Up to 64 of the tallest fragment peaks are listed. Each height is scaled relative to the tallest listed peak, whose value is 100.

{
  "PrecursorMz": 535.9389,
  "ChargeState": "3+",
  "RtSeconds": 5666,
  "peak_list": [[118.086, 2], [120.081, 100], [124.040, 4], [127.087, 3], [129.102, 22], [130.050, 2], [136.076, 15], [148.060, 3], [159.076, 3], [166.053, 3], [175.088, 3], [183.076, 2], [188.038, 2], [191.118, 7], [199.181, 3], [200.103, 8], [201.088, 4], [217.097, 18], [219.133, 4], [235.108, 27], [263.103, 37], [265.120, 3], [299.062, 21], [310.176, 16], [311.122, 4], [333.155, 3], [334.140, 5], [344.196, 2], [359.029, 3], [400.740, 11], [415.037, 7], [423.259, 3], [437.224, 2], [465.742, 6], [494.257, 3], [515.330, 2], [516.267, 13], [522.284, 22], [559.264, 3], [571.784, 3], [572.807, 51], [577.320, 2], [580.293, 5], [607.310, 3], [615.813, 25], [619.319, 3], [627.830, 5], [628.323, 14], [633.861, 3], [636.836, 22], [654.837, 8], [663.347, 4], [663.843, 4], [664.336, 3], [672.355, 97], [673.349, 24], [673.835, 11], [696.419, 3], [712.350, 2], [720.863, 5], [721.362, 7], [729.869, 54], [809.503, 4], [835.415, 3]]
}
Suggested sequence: FDAQTGADREVQRI (almost certain)
Mods: none | Elemental formula: C67H108N22O24 | Theoretical neutral mass: 1604.7907 Da | Precursor error: +2.6 ppm | Bonds covered: 7 of 13 | From protein: 26S proteasome regulatory subunit 6B (PSMC4, P43686) | Protein's organism: Homo sapiens | Observed mass: 1604.795 Da | Stretches of unproven order: G6-D8, R9-E10, V11-I14
Annotation: 515.330 [y4], 400.740 [y6^2], 522.284 [y9^2], 572.807 [y10^2], 636.836 [y11^2], 672.355 [y12^2], 729.869 [y13^2], 263.103 [b2], 334.140 [b3], 627.830 [y11-H2O^2], 628.323 [y11-NH3^2], 663.347 [y12-H2O^2], 663.843 [y12-NH3^2], 720.863 [y13-H2O^2], 721.362 [y13-NH3^2], 235.108 [a2], 159.076 [internal TG], 200.103 [internal AQ], 120.081 [immonium F]

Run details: Sampled organism(s): Homo sapiens. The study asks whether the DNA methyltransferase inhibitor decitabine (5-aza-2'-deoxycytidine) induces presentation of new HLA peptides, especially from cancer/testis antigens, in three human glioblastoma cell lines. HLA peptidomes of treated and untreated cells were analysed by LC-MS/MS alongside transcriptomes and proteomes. Conditions of this sample: material: glioblastoma cell line cells. Method used for fragmentation: HCD.